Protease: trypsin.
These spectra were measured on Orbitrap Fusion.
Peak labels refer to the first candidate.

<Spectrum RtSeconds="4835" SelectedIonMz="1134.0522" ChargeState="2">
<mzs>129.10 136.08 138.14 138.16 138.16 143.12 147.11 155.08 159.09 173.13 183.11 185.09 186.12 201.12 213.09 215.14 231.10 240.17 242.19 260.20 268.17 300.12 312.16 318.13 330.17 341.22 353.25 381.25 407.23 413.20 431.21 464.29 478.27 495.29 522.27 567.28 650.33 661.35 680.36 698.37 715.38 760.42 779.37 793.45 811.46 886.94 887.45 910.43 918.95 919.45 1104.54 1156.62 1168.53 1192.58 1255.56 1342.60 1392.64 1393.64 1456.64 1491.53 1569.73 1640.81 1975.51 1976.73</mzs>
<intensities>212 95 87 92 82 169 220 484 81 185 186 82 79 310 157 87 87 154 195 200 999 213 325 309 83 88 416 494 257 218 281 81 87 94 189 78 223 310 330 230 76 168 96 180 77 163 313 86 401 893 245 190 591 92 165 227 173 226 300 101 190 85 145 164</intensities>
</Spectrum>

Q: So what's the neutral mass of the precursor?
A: M = (m/z − 1.00728) × 2 = 2266.090 Da.

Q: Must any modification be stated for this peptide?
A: Yes, list oxidation on M18.

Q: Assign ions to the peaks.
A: [(147.11, "y1 +K"), (260.20, "y2 +I"), (407.23, "y3 +M[Oxidation]"), (650.33, "y5 +GW"), (779.37, "y6 +E"), (1168.53, "y9 +PYE"), (1255.56, "y10 +S"), (1342.60, "y11 +S"), (1456.64, "y12 +N"), (1569.73, "y13 +I"), (918.95, "y16²⁺ +PGL"), (201.12, "b2 +LS"), (330.17, "b3 +E"), (431.21, "b4 +T"), (698.37, "b7 +PGL"), (811.46, "b8 +I"), (129.10, "y1-H2O"), (242.19, "y2-H2O"), (715.38, "y6-CH4SO"), (1104.54, "y9-CH4SO"), (1392.64, "y12-CH4SO"), (886.94, "y16-CH4SO²⁺"), (910.43, "y16-NH3²⁺"), (183.11, "b2-H2O"), (312.16, "b3-H2O"), (413.20, "b4-H2O"), (567.28, "b6-H2O"), (680.36, "b7-H2O"), (793.45, "b8-H2O"), (173.13, "a2"), (155.08, "PG internal"), (185.09, "SP internal"), (213.09, "ET-H2O internal"), (231.10, "ET internal"), (268.17, "PGL internal"), (300.12, "SET-H2O internal"), (318.13, "SET internal"), (341.22, "LIN internal"), (381.25, "PGLI internal"), (495.29, "PGLIN internal"), (136.08, "Imm-Y"), (159.09, "Imm-W"), (887.45, "y16-CH4SO²⁺ iso1"), (1393.64, "y12-CH4SO iso1")]

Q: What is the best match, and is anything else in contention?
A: {"LSETPGLINSSPYEEGWM[Oxidation]IK": 0.99}

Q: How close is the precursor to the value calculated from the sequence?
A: The calculated value is m/z 1134.0487, and the resulting error is +3.1 ppm.

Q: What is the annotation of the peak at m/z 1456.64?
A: What appears at m/z 1456.64 is y12, namely the last 12 residues (NSSPYEEGWMIK), charge 1+.